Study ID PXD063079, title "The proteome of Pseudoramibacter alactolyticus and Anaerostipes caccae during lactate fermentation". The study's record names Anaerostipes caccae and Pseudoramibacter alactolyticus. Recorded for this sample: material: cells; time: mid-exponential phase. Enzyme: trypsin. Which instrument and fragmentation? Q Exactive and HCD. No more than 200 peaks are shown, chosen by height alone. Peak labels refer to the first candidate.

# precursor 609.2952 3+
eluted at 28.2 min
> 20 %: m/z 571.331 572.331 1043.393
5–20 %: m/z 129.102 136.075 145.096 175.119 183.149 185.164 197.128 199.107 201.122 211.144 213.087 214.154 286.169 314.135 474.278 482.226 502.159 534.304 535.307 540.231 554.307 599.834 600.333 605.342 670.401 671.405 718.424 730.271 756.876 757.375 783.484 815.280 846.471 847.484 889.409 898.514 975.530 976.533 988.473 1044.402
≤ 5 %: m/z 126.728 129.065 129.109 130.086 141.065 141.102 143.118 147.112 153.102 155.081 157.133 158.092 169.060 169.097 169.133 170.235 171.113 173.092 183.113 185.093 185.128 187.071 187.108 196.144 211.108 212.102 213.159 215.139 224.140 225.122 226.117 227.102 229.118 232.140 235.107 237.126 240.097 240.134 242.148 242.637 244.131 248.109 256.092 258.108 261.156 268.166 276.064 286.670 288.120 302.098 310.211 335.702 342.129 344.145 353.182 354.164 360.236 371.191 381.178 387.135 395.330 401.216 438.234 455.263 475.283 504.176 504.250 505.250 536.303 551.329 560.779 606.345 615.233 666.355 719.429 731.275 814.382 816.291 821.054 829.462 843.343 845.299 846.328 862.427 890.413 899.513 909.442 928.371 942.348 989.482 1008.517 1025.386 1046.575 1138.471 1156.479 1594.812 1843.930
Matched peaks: y1 = 175.119, y2 = 232.140, y3 = 360.236, y4 = 474.278, y5 = 571.331, y5++ = 286.169, y6 = 670.401, y6++ = 335.702, y7 = 783.484, y8 = 898.514, y13++ = 756.876, y14++ = 814.382, b2 = 199.107, b3 = 314.135, b5 = 540.231, b7 = 815.280, b8 = 928.371, b9 = 1043.393, b10 = 1156.479, y1-NH3 = 158.092, y5-NH3 = 554.307, b9-H2O = 1025.386, b10-H2O = 1138.471, a2 = 171.113, VP-CO internal = 169.133, PD-CO internal = 185.093, IV-CO internal = 185.164, VP internal = 197.128, DL-CO internal = 201.122, PN internal = 212.102, PD internal = 213.087, IV internal = 213.159, PE internal = 227.102, DL internal = 229.118, C[+57.0215]D internal = 276.064, IVP internal = 310.211, DPE internal = 342.129, DLD internal = 344.145, PEC[+57.0215] internal = 387.135, DPEC[+57.0215] internal = 502.159, C[+57.0215]DLD internal = 504.176, PEC[+57.0215]DLD internal = 730.271, y5++ iso1 = 286.670, y4 iso1 = 475.283, y5 iso1 = 572.331, y6 iso1 = 671.405, PEC[+57.0215]DLD internal iso1 = 731.275, y13++ iso1 = 757.375, y8 iso1 = 899.513, b9 iso1 = 1044.402
Candidate sequences:
1) TPDPEC[+57.0215]DLDIVPNKGR, probability 0.99
Precursor error: -2.1 ppm; Intensity explained: 56%; Cleavages seen: 12 of 15; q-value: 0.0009; Species: Pseudoramibacter alactolyticus; Precursor neutral mass: 1824.864 Da; Residues the ladder does not order: T1-P2, P4-E5, C6-D7